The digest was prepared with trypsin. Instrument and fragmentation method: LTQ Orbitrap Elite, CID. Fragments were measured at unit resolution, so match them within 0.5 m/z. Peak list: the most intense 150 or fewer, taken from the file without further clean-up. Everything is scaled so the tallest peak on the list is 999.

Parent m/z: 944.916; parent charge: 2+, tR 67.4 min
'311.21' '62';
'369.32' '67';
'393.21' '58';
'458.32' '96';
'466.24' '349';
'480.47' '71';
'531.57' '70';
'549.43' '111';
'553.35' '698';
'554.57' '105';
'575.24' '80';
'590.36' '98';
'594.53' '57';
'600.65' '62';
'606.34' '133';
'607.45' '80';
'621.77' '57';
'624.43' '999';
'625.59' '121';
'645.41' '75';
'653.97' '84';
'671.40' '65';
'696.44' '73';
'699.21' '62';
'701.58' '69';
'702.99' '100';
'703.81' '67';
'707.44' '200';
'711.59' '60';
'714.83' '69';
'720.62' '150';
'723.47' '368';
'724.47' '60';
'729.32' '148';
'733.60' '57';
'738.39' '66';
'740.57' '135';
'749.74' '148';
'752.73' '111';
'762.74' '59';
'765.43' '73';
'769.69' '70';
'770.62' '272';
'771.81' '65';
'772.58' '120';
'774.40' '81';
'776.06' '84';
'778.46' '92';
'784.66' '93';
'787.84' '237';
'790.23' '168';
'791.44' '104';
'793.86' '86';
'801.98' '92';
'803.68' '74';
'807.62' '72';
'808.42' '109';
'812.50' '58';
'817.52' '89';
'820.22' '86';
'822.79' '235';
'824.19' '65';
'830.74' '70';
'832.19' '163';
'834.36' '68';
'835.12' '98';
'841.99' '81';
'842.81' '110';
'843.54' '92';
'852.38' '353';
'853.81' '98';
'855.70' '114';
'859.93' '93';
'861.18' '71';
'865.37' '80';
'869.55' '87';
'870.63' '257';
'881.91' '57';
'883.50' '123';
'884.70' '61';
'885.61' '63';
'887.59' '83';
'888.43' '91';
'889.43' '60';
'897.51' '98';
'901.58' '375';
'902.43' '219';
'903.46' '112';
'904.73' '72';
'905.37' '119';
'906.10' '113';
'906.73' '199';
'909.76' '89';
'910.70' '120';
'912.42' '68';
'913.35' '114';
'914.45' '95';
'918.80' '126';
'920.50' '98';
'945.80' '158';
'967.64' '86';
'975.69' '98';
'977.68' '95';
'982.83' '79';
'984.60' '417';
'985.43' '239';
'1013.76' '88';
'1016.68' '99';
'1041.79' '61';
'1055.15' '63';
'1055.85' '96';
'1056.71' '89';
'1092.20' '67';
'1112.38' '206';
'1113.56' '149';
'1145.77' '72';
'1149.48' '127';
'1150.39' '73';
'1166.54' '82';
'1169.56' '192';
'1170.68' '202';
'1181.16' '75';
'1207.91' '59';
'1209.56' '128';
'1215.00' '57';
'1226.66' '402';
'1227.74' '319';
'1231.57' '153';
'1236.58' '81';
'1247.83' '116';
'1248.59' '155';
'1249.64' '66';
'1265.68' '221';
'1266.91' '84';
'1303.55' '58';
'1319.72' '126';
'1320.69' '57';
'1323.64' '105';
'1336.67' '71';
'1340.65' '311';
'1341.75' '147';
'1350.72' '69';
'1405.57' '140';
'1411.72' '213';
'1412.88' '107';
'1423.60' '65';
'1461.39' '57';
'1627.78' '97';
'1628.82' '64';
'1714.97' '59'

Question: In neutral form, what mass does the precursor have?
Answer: Neutral mass = 2 × (m/z − 1.00728) = 1887.817 Da.

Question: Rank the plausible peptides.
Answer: DAYQANGGGANM(+15.99)VASGFSR
ID confidence: 99%

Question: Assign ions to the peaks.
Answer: 466.24 [y4] | 553.35 [y5] | 624.43 [y6] | 723.47 [y7] | 870.63 [y8] | 984.60 [y9] | 1169.56 [y12] | 1226.66 [y13] | 1340.65 [y14] | 1411.72 [y15] | 770.62 [y16++] | 852.38 [y17++] | 549.43 [b5] | 834.36 [b9] | 905.37 [b10] | 1166.54 [b12] | 1265.68 [b13] | 1336.67 [b14] | 1423.60 [b15] | 1627.78 [b17] | 1714.97 [b18] | 606.34 [y6-H2O] | 1323.64 [y14-NH3] | 645.41 [b6-H2O] | 888.43 [b10-NH3] | 1149.48 [b12-NH3] | 1248.59 [b13-NH3] | 1405.57 [b15-H2O] | 887.59 [y18++ or b10-H2O] | 625.59 [y6 isotope] | 724.47 [y7 isotope] | 889.43 [b10-NH3 isotope] | 985.43 [y9 isotope] | 1150.39 [b12-NH3 isotope] | 1227.74 [y13 isotope] | 1249.64 [b13-NH3 isotope] | 1341.75 [y14 isotope] | 1412.88 [y15 isotope] | 1628.82 [b17 isotope]

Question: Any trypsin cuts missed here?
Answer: None.